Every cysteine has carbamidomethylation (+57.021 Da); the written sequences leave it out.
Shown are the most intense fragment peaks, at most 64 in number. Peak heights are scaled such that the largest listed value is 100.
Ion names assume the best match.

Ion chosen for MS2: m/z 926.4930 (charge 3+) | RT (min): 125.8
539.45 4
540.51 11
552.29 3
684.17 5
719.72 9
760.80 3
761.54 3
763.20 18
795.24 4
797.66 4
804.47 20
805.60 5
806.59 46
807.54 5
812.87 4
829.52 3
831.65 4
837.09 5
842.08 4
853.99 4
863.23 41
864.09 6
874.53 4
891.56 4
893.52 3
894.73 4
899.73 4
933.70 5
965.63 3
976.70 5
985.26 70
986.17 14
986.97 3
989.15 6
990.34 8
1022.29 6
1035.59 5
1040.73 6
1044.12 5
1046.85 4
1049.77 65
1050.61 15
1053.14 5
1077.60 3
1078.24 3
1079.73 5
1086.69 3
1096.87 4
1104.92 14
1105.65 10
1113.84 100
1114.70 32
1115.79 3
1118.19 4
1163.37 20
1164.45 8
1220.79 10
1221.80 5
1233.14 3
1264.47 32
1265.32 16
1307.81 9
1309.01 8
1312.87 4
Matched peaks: y8 804.47 | y10 +R(+6.02)I 1079.73 | y10²⁺ 540.51 | y14²⁺ 719.72 | y15²⁺ +S 763.20 | y16²⁺ +S 806.59 | y17²⁺ +L 863.23 | y19²⁺ +MI 985.26 | y20²⁺ +E 1049.77 | y21²⁺ +Q 1113.84 | y22²⁺ +V 1163.37 | y23²⁺ +D 1220.79 | y24²⁺ +S 1264.47 | y25²⁺ +S 1307.81 | b5 552.29 | y21-H2O²⁺ or y21-NH3²⁺ 1104.92 | y8 M+1 805.60
Top candidate: YSSDVQEMILSSATADR(+6.02)IPIAVSGVR(+6.02), probability 99%
Theoretical neutral mass: 2776.4468 Da
Precursor mass error: +3.7 ppm
Matched intensity: 64%
Cleavages seen: 13 of 25
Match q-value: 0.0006

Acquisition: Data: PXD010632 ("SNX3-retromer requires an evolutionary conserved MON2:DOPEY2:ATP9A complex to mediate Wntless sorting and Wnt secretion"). The biological material was derived from Homo sapiens. Protein digestion was performed with trypsin. Tandem mass spectra were obtained on LTQ Orbitrap Velos by means of CID fragmentation. Fragment m/z values are accurate only to about 0.5.